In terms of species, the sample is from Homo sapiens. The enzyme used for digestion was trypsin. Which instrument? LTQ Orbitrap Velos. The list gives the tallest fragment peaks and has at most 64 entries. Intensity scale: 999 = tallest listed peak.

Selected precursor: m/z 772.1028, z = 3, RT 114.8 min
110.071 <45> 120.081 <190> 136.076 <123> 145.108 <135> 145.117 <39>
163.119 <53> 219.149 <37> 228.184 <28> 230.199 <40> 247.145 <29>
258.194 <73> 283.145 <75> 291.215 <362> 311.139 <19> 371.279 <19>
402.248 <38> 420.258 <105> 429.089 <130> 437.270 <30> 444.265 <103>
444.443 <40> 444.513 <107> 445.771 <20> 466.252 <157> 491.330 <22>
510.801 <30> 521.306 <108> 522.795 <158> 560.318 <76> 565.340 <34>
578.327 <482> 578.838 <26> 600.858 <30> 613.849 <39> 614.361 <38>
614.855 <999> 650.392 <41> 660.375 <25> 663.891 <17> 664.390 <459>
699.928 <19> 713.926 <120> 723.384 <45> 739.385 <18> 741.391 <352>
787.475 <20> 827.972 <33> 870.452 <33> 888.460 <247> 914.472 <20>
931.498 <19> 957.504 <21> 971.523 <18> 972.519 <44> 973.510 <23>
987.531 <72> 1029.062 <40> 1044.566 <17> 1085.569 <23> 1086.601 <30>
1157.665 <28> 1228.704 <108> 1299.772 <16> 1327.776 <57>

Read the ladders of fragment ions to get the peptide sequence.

Precursor m/z 772.1028 at 3+ works out to 2313.287 Da neutral mass.

y fragments, read from the C-terminus, starting with one water and one proton (19.018):
y1 291.215: +272.197 = K(+144.10)
y2 420.258: +129.043 = E
y3 521.306: +101.048 = T
y4 578.327: +57.021 = G
y5 741.391: +163.064 = Y
y6 888.460: +147.069 = F
y7 987.531: +99.071 = V
y8 1086.601: +99.070 = V
Final y -> MH+: 1227.69 = residues not identified by this step

Series: b; read from: N-terminus; start: a proton (1.007):
b1 258.194: +257.187 = L/I with the terminal +144.10
b2 371.279: +113.085 = L/I
b ion 660.375: +289.096 = residues not identified by this step
b ion 931.498: +271.123 = perhaps D + R (order unknown)
b ion 1157.665: +226.167 = possibly L/I + L/I
b ion 1228.704: +71.039 = A
b ion 1327.776: +99.072 = V

The steps fix [iTRAQ4plex]-LL<gap 289.096><gap 271.123><gap 226.167>AVVFYGTEK[iTRAQ4plex], where a mass stands for residues that they leave open. Any L could be I.

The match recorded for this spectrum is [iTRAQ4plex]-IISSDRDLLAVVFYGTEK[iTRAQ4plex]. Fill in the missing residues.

289.096: SSD, 289.091 by calculation
271.123: RD, 271.128 by calculation
226.167: LL, 226.168 by calculation
The peptide's calculated mass is 2313.282 Da.

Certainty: 99%
Peaks accounted for: [(120.081, "F immonium"), (136.076, "Y immonium"), (219.149, "int(VF-CO)"), (230.199, "a1"), (247.145, "int(VF)"), (258.194, "b1"), (283.145, "int(FY-CO)"), (291.215, "y1"), (311.139, "int(FY)"), (371.279, "b2"), (402.248, "y2-H2O"), (420.258, "y2"), (466.252, "b7(2+)"), (521.306, "y3"), (522.795, "b8(2+)"), (560.318, "y4-H2O"), (578.327, "y4"), (614.855, "b10(2+)"), (660.375, "b5"), (664.390, "b11(2+)"), (713.926, "b12(2+)"), (723.384, "y5-H2O"), (741.391, "y5"), (827.972, "y13(2+)"), (870.452, "y6-H2O"), (888.460, "y6"), (914.472, "b7-NH3"), (931.498, "b7"), (972.519, "y16(2+)"), (987.531, "y7"), (1029.062, "y17(2+)"), (1086.601, "y8"), (1157.665, "b9"), (1228.704, "b10"), (1299.772, "a11"), (1327.776, "b11")]